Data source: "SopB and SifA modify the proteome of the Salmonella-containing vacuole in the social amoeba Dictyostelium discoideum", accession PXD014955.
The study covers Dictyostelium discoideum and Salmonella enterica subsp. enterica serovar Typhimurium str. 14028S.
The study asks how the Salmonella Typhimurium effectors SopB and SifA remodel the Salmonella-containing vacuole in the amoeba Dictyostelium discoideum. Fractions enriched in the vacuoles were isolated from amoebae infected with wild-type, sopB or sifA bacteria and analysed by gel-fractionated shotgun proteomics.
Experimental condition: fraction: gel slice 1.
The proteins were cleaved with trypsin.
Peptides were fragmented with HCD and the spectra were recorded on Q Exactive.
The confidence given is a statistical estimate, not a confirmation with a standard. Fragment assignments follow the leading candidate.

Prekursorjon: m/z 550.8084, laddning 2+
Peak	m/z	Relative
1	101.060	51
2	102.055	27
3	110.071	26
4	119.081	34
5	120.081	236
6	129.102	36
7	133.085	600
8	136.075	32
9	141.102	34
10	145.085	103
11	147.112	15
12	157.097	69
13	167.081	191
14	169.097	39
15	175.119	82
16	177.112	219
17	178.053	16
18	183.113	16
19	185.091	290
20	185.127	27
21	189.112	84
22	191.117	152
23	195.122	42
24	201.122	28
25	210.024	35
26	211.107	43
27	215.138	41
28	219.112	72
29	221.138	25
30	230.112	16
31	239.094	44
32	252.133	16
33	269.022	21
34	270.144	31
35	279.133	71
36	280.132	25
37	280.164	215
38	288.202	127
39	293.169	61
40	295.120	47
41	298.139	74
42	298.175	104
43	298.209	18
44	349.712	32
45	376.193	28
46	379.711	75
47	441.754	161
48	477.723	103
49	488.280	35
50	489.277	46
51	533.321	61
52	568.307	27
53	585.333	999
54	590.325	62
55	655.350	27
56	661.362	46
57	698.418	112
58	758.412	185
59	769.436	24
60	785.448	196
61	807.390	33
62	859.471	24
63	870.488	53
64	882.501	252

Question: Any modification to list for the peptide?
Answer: No modifications to list.

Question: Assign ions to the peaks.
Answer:
mz,ion
175.119,y1 +R
288.202,y2 +I
488.280,y4 +AE
585.333,y5 +P
293.169,y5++
698.418,y6 +I
349.712,y6++
785.448,y7 +S
882.501,y8 +P
441.754,y8++
219.112,b2 +FA
568.307,y5-NH3
191.117,a2
141.102,internal-AP-CO
157.097,internal-PS-CO
167.081,internal-PS-H2O
169.097,internal-AP
183.113,internal-SI-H2O
185.091,internal-PS
201.122,internal-SI
280.164,internal-PSI-H2O
298.139,internal-PAE
298.175,internal-PSI
102.055,immonium E
120.081,immonium F

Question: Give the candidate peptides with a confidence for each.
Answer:
* FAPSIPAEIR (confident)

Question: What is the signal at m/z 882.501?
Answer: The identity of the m/z 882.501 peak is y8: the last 8 residues (PSIPAEIR), charge 1+.

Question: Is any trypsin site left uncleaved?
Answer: Count: 0.